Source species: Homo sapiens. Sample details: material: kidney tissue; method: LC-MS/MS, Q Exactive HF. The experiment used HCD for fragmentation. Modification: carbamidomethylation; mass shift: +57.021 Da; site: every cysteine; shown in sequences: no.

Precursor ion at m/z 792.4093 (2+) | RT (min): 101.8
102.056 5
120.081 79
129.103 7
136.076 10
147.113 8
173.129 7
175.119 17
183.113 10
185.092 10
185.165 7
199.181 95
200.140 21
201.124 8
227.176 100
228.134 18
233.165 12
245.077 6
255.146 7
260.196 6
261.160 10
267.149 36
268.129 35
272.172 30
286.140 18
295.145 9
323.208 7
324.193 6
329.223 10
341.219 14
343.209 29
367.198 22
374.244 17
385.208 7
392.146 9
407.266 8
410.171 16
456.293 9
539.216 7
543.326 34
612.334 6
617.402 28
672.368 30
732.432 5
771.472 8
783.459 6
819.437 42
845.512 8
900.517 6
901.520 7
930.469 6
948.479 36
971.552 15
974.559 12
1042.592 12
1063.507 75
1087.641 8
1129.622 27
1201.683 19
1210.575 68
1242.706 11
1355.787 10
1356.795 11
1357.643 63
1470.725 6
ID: ILFFDEFESIAPR
Confidence in the match: 0.99
Modifications: none | Share of listed intensity explained: 68% | Backbone bonds with an ion: 12 of 12 | Organism: Homo sapiens | Precursor neutral mass: 1582.804 Da
Peak labels:
y1 175.119
y2 272.172
y3 343.209
y4 456.293
y5 543.326
y6 672.368
y7 819.437
y8 948.479
y9 1063.507
y10 1210.575
y11 1357.643
y12 1470.725
b2 227.176
b3 374.244
y2-NH3 255.146
y8-H2O 930.469
a2 199.181
int SI-CO 173.129
int SI-H2O 183.113
int SI 201.124
int LF-CO 233.165
int DE 245.077
int LF 261.160
int FF-CO 267.149
int FF 295.145
int FDE 392.146
int FFD 410.171
int FFDE 539.216
imm E 102.056
imm F 120.081